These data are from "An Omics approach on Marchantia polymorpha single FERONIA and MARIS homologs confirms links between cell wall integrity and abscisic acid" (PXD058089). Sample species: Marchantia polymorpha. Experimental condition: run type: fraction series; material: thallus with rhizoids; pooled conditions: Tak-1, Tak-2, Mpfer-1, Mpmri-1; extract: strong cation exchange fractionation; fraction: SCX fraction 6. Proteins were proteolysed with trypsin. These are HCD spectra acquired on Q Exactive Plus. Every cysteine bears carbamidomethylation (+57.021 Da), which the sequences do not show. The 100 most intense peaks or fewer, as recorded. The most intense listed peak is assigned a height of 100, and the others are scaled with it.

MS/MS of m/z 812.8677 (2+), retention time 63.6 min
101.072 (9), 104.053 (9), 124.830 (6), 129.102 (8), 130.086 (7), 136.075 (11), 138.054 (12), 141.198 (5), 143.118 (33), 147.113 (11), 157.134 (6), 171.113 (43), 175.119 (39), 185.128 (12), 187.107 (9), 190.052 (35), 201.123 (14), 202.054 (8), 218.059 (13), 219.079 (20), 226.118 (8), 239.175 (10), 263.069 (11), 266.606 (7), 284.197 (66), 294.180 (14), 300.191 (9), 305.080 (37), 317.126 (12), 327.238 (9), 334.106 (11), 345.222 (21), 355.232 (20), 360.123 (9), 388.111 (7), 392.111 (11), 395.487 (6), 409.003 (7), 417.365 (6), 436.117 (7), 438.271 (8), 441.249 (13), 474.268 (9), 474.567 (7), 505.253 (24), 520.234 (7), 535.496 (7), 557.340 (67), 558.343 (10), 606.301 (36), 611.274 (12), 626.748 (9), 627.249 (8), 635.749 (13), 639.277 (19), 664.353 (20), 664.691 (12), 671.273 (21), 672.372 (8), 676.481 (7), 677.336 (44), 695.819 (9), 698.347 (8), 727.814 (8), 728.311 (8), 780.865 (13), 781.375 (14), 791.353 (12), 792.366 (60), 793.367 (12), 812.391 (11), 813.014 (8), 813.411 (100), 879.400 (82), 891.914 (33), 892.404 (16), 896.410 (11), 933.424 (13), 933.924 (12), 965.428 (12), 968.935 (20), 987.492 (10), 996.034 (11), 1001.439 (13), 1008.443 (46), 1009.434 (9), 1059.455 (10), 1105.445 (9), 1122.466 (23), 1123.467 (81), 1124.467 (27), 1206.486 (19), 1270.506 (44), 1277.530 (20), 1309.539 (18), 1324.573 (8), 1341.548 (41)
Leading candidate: GILAM[+15.9949]DESN[+0.9840]ATCGLR (0.99)
Formula: C64H109N19O26S2 | Precursor error: -1.5 ppm | Matched intensity: 52% | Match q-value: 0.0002 | Source protein: Fructose-bisphosphate aldolase (AXG93_4542s1060, A0A176W271) | Protein's organism: Marchantia polymorpha | Residues whose order the peaks leave open: G1-I2, G13-L14
Annotated peaks: 175.119 = y1 +R | 345.222 = y3 +GL | 505.253 = y4 +C | 606.301 = y5 +T | 677.336 = y6 +A | 792.366 = y7 +N[+0.9840] | 879.400 = y8 +S | 1008.443 = y9 +E | 1123.467 = y10 +D | 1270.506 = y11 +M[+15.9949] | 635.749 = y11++ | 1341.548 = y12 +A | 671.273 = y12++ | 727.814 = y13++ +L | 171.113 = b2 +GI | 284.197 = b3 +L | 355.232 = b4 +A | 1105.445 = y10-H2O | 626.748 = y11-H2O++ | 639.277 = y12-CH4SO++ | 695.819 = y13-CH4SO++ | 438.271 = b5-CH4SO | 143.118 = a2 | 327.238 = a4 | 780.865 = precursor-CH4SO++ | 157.134 = internal LA-CO | 185.128 = internal LA | 218.059 = internal CG | 219.079 = internal AM[+15.9949] | 263.069 = internal M[+15.9949]D | 334.106 = internal AM[+15.9949]D | 392.111 = internal M[+15.9949]DE | 104.053 = imm(M) | 627.249 = y11-H2O++ isotope | 728.311 = y13++ isotope | 793.367 = y7 isotope | 1124.467 = y10 isotope